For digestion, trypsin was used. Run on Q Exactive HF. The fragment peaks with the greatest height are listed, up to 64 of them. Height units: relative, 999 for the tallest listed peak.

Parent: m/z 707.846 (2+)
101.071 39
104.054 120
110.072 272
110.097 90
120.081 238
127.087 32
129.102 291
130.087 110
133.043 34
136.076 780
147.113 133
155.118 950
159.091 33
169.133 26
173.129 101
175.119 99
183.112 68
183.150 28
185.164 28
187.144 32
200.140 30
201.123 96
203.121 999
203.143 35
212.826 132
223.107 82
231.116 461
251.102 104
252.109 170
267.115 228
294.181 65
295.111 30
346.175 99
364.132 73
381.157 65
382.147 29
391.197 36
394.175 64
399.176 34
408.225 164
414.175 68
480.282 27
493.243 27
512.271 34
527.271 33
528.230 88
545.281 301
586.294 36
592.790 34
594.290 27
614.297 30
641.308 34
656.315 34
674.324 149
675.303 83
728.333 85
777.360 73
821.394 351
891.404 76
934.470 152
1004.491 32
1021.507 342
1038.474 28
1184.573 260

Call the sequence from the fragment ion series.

Converting the precursor at m/z 707.846 (2+) to neutral mass gives 1413.677 Da.

We read the y series from the C-terminus, starting from water plus a proton (19.018):
y1 147.113: +128.095 = K
y2 294.181: +147.068 = F
y3 408.225: +114.044 = N
y4 545.281: +137.056 = H
y5 674.324: +129.043 = E
y6 821.394: +147.070 = F
y7 934.470: +113.076 = L/I
y8 1021.507: +87.037 = S
y9 1184.573: +163.066 = Y
Last y ion to MH+: 230.11 = a gap consistent with M + V

b ions: N-terminus first, starting mass one proton (1.007):
b2 231.116: +230.109 = a gap consistent with E + T, or M + V
b3 394.175: +163.059 = Y
b5 594.290: +200.115 = a gap consistent with L/I + S, or T + V

Reading, N- to C-terminus: [230.109 Da]YSLFEHNFK (unresolved stretches are given as masses). L = Leu or Ile.

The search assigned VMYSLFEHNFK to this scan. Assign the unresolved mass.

- VM: calculated 230.109, observed 230.109
Total: 1413.675 Da calculated, 1413.677 Da from the precursor.

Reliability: 0.99
What each peak is:
ion	m/z
a2	203.121
immonium Y	136.076
b2	231.116
y6	821.394
y8	1021.507
y4	545.281
y1-H2O	129.102
immonium H	110.072
y9	1184.573
immonium F	120.081
int MY-CO	267.115
int HN	252.109
y3	408.225
y7	934.470
y5	674.324
y1	147.113
immonium M	104.054
y1-NH3	130.087
int YS	251.102
int SL-CO	173.129
int SL	201.123
int YS-CO	223.107
int FEH	414.175
int SL-H2O	183.112
y2	294.181
b3	394.175
y3-NH3	391.197
y5-H2O	656.315
int HNF	399.176
y9^2	592.790
y4-H2O	527.271
y8-NH3	1004.491
int MY	295.111
b5	594.290